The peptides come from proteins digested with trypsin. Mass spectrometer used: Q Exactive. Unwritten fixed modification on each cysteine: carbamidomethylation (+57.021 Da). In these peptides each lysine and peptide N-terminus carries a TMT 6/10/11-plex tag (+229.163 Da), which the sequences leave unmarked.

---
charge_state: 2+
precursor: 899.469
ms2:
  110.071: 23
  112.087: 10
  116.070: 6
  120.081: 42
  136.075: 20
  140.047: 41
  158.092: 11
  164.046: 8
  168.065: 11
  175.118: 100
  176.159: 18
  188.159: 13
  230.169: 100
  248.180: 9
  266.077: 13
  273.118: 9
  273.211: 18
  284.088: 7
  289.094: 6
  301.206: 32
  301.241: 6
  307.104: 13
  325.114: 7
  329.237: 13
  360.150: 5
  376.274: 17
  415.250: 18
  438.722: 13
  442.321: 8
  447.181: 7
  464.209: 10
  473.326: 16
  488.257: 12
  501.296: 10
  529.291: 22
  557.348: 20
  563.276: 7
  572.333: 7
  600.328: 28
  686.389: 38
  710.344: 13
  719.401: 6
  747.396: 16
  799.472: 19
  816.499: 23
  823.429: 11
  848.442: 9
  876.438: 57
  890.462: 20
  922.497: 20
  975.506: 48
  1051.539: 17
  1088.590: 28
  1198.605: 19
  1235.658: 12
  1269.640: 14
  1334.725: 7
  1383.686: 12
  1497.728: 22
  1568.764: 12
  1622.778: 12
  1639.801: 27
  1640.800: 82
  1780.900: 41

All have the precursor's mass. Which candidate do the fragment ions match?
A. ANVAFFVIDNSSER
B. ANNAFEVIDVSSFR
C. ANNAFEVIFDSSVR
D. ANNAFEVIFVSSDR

ANNAFEVIFVSSDR, choice D. b and y ion matches: 5 for A, 17 for B, 19 for C and 21 for D.

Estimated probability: 99%
Peak assignments: 175.118 [y1], 464.209 [y4], 563.276 [y5], 710.344 [y6], 823.429 [y7], 922.497 [y8], 1051.539 [y9], 1198.605 [y10], 1269.640 [y11], 1383.686 [y12], 1497.728 [y13], 301.206 [b1], 415.250 [b2], 529.291 [b3], 600.328 [b4], 747.396 [b5], 876.438 [b6], 975.506 [b7], 1088.590 [b8], 1235.658 [b9], 1334.725 [b10], 158.092 [y1-NH3], 273.118 [y2-NH3], 360.150 [y3-NH3], 447.181 [y4-NH3], 273.211 [a1], 501.296 [a3], 572.333 [a4], 719.401 [a5], 848.442 [a6], 890.462 [prec-H2O 2+], 112.087 [immonium R-NH3], 120.081 [immonium F], 230.169 [intact tag]